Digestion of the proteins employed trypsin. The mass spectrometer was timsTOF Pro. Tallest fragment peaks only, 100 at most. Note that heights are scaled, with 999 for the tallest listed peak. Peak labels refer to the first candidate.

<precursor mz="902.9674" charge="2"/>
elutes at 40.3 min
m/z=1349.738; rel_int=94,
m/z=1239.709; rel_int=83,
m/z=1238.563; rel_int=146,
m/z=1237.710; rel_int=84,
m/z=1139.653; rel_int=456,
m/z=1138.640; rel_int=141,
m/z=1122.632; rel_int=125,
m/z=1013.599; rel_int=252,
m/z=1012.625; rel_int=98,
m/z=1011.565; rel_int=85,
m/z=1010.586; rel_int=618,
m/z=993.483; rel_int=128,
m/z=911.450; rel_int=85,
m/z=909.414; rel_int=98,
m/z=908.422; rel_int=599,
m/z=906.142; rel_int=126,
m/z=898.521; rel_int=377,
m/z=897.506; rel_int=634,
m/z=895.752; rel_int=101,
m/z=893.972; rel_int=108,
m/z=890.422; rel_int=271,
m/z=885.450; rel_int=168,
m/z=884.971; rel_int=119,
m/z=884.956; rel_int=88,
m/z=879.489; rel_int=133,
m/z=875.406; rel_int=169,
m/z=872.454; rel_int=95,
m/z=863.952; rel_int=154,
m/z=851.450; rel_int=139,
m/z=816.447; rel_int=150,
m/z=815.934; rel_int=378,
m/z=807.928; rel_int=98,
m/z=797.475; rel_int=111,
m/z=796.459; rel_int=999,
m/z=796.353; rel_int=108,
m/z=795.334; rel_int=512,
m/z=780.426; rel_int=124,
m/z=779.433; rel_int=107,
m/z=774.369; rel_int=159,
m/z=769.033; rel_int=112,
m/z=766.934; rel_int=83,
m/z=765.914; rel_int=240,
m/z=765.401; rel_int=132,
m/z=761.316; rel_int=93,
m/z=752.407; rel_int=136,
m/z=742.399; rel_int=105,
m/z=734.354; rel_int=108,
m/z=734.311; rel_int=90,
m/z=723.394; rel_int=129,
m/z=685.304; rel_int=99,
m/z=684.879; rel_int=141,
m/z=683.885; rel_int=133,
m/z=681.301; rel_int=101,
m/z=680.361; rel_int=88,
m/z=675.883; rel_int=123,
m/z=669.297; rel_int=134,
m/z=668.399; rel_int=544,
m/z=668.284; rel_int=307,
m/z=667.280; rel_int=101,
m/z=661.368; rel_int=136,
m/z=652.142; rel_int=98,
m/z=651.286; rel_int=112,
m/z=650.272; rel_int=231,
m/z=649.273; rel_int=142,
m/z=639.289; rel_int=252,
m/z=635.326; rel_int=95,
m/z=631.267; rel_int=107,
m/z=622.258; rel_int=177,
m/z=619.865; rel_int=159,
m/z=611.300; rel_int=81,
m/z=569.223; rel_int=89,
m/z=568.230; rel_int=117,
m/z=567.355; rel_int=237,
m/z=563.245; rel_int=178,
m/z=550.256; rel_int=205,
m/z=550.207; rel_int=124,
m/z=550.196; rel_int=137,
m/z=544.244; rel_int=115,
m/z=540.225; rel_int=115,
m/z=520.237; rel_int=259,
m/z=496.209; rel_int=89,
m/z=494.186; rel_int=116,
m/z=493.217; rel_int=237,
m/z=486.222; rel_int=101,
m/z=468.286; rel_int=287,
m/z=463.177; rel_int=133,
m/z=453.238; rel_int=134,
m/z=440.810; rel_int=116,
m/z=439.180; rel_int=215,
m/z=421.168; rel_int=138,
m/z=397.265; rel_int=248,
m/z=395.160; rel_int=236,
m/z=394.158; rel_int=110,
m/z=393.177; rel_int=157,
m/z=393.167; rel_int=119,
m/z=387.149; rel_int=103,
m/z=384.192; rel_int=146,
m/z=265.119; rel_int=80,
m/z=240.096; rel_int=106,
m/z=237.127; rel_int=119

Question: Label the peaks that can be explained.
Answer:
- 468.286: y_4
- 567.355: y_5 +V
- 668.399: y_6 +T
- 796.459: y_7 +Q
- 897.506: y_8 +T
- 1010.586: y_9 +L
- 1138.640: y_10 +Q
- 1237.710: y_11 +V
- 683.885: y_12(2+) +E
- 765.401: y_13(2+) +Y
- 815.934: y_14(2+) +T
- 439.180: b_4
- 667.280: b_6 +EV
- 795.334: b_7 +Q
- 908.422: b_8 +L
- 1238.563: b_11 +TQT
- 779.433: y_7-NH3
- 879.489: y_8-H2O
- 1349.738: y_12-NH3
- 421.168: b_4-H2O
- 550.207: b_5-H2O
- 649.273: b_6-H2O
- 890.422: b_8-H2O
- 639.289: a_6
- 893.972: prec-H2O(2+)
- 394.158: internal TYE
- 520.237: internal YEVQ

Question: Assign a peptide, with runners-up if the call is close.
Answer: SSTYEVQLTQTVAHLK - 99%

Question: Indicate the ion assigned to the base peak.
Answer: The annotation at m/z 796.459 is y_7, which stands for the last 7 residues (QTVAHLK), charge 1+.